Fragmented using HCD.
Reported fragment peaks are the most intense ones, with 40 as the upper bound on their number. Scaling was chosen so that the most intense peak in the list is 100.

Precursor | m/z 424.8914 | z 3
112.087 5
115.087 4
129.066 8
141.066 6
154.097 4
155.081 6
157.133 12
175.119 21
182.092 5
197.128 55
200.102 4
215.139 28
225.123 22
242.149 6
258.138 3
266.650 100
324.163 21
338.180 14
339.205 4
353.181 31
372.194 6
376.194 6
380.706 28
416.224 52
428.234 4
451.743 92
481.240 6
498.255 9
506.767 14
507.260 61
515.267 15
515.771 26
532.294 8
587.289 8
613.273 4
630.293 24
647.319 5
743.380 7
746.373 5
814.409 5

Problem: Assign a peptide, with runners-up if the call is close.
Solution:
  ELQAAIDSNRR (0.99)

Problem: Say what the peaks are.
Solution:
266.650: y4^2
451.743: y8^2
507.260: y9-NH3^2
416.224: y7^2
353.181: b3-H2O
380.706: y6^2
215.139: a2
515.771: y9^2
630.293: y5-NH3
225.123: b2-H2O
175.119: y1
324.163: y5^2
515.267: y4-NH3
506.767: y9-H2O^2
532.294: y4
743.380: y6-NH3
242.149: internal LQ
372.194: y6-NH3^2
112.087: imm. R-NH3
814.409: y7-NH3
647.319: y5
428.234: y3-NH3
200.102: internal QA
258.138: y4-NH3^2

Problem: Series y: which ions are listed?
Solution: y1, y4, y5, y6, y7, y8 and y9.

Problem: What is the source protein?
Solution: AT-rich interactive domain-containing protein 3A (ARID3A, Q99856), residues 337 to 347 (shared; other genes: 1).

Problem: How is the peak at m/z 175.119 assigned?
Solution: The peak at m/z 175.119 belongs to y1, i.e. the last residue (R), charge 1+.